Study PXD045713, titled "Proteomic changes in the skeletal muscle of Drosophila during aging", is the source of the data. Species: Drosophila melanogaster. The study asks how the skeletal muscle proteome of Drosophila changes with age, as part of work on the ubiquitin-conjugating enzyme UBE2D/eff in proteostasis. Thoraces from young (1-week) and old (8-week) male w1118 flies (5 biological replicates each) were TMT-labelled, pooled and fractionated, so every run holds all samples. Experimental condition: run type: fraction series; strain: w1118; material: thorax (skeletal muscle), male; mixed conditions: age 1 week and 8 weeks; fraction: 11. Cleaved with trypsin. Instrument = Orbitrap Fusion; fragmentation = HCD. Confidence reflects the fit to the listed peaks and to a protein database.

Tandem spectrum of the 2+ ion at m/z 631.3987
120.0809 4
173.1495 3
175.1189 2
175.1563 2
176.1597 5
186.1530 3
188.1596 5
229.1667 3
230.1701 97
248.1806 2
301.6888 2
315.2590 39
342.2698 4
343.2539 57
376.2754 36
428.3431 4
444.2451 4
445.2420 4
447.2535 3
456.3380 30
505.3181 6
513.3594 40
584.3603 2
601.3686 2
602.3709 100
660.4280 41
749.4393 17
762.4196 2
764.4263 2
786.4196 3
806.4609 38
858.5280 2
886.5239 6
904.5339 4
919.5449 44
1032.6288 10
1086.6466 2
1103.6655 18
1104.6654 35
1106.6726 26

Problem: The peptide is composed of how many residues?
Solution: 7 residues long.

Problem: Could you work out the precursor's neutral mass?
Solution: Computed: 1260.783 Da. Method: (m/z − 1.00728) × 2.

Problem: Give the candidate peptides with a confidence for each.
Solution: {"(+229.16)-ILGFPEK(+229.16)": "99%"}

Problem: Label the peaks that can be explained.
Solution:
m/z 120.0809: F immonium
m/z 230.1701: whole tag
m/z 315.2590: a1+
m/z 343.2539: b1+
m/z 376.2754: y1+
m/z 428.3431: a2+
m/z 456.3380: b2+
m/z 505.3181: y2+
m/z 513.3594: b3+
m/z 584.3603: y3-H2O+
m/z 602.3709: y3+
m/z 660.4280: b4+
m/z 749.4393: y4+
m/z 806.4609: y5+
m/z 858.5280: a6+
m/z 886.5239: b6+
m/z 919.5449: y6+

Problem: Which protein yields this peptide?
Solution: ATP-binding cassette sub-family B member 6 (Hmt-1, Q9VF20), residues 695 to 701.

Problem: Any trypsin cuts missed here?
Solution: Zero.

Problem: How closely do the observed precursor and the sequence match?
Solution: That is an error of -1.5 ppm, since the calculated m/z is 631.3997.

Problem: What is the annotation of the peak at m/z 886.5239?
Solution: Peak at m/z 886.5239, assigned b6+: the first 6 residues (ILGFPE), charge 1+.